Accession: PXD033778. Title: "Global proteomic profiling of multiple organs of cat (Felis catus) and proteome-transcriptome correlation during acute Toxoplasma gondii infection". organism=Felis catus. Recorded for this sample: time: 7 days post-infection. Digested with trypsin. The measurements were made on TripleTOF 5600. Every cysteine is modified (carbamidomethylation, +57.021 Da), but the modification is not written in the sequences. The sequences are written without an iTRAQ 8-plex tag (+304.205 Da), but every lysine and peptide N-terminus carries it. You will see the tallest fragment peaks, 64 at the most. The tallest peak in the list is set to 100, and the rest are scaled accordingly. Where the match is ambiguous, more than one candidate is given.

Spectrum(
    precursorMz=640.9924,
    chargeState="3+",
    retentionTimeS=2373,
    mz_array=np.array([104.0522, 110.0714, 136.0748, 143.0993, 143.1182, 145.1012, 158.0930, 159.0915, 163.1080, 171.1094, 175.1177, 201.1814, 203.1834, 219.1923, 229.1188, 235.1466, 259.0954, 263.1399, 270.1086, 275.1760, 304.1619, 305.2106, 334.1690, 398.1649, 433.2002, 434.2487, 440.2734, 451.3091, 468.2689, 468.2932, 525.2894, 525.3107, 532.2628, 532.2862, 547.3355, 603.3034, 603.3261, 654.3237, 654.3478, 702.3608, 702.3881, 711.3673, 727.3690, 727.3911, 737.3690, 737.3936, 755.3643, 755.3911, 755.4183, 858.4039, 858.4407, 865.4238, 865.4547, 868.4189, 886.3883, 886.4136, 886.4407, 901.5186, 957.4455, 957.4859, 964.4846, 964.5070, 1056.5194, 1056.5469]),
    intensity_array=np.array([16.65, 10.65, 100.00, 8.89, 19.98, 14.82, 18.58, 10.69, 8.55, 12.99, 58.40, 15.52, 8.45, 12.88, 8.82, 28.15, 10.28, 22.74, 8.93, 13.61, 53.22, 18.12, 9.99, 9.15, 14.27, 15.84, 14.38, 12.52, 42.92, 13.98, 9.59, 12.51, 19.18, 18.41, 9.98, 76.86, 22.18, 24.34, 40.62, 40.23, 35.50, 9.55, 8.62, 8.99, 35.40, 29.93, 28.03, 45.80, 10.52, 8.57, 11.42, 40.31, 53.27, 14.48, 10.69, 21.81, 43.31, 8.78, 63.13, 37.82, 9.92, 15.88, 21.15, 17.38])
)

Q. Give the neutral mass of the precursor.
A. Take the m/z, subtract 1.00728, multiply what remains by 3, and you get 1919.955 Da.

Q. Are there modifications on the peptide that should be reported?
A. No, there is none to report.

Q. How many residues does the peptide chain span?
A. 14 residues in total.

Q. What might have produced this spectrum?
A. YGETMAVYVAVEER
Posterior probability: 0.99
Alternatives: none in contention

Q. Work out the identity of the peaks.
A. 104.0522 is imm. M | 136.0748 is imm. Y | 158.0930 is y1-NH3 | 175.1177 is y1 | 229.1188 is int VE | 263.1399 is int VY | 304.1619 is y2 | 305.2106 is whole tag | 433.2002 is y3 | 440.2734 is a1 | 468.2689 is b1 | 525.2894 is b2 | 532.2628 is y4 | 603.3034 is y5 | 654.3478 is b3 | 702.3881 is y6 | 727.3911 is a4 | 737.3690 is b4-H2O | 755.3911 is b4 | 865.4547 is y7 | 868.4189 is b5-H2O | 886.4407 is b5 | 964.5070 is y8 | 1056.5469 is b7

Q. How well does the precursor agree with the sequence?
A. The calculated value is m/z 640.9941, and the resulting error is -2.7 ppm.